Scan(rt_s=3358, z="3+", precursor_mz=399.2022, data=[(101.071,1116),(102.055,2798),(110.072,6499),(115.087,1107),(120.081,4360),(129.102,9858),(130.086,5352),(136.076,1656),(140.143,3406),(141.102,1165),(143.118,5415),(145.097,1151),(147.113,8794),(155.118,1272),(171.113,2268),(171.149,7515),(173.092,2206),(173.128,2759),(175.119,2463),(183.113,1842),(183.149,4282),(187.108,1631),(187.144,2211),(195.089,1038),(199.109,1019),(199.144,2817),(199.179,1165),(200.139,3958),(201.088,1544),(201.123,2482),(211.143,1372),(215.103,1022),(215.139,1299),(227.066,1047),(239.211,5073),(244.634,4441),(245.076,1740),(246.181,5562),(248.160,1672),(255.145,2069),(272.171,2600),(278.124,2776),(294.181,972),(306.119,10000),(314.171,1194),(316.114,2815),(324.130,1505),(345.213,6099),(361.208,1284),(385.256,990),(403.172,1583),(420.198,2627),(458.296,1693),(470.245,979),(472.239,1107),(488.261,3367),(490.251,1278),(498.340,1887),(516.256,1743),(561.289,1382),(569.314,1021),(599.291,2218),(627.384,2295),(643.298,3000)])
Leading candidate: EGHPITAEDVK
Reliability: very high
Next best: none close
Formula: C51H82N14O19 | Monoisotopic mass: 1194.5881 Da | Matched intensity: 35% | Cleavages seen: 6 of 10 | Residues whose order the peaks leave open: E1-H3, P4-T6
Fragment ions:
b_3-H2O: 306.12
y_1-H2O: 129.10
y_1: 147.11
immonium H: 110.07
y_2: 246.18
y_1-NH3: 130.09
internal-AED: 316.11
a_1: 102.06
b_5-H2O: 516.26
b_4-H2O: 403.17
b_3: 324.13
y_5: 561.29
y_3: 361.21
y_4: 490.25
y_4-H2O: 472.24

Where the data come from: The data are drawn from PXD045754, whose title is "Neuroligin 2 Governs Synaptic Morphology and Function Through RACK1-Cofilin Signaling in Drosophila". Sample from Drosophila melanogaster. Sample conditions: extract: affinity pull-down. Protein digestion was performed with trypsin. Instrument and fragmentation method: Q Exactive, HCD.